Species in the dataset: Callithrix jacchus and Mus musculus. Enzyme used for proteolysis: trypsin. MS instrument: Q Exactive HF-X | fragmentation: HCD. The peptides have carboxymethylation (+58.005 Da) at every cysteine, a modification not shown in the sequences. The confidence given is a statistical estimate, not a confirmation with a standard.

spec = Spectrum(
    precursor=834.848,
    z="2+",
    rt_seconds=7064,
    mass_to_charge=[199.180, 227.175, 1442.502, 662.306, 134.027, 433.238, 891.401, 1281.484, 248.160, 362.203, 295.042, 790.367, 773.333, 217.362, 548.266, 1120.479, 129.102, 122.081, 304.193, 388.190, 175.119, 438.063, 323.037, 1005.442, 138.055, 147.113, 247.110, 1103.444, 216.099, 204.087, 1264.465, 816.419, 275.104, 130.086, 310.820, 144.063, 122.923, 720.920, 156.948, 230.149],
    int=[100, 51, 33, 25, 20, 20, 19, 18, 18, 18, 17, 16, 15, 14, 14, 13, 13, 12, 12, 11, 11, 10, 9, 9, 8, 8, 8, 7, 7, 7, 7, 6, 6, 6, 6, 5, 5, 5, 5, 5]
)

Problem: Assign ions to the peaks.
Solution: y1 +K (147.113) | y2 +T (248.160) | y3 +N (362.203) | y4 +A (433.238) | y5 +D (548.266) | y6 +N (662.306) | y7 +Q (790.367) | y8 +T (891.401) | y9 +N (1005.442) | y10 +D (1120.479) | y11 +C (1281.484) | y12 +C (1442.502) | b2 +LL (227.175) | b3 +C (388.190) | y1-H2O (129.102) | y1-NH3 (130.086) | y2-H2O (230.149) | y7-NH3 (773.333) | y10-NH3 (1103.444) | y11-NH3 (1264.465) | a2 (199.180) | int. NT (216.099) | int. LC-CO (247.110) | int. LC (275.104) | int. CC-CO (295.042) | int. CC (323.037) | int. CCD (438.063)

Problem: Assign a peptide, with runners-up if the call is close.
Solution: LLCCDNTQNDANTK [99%]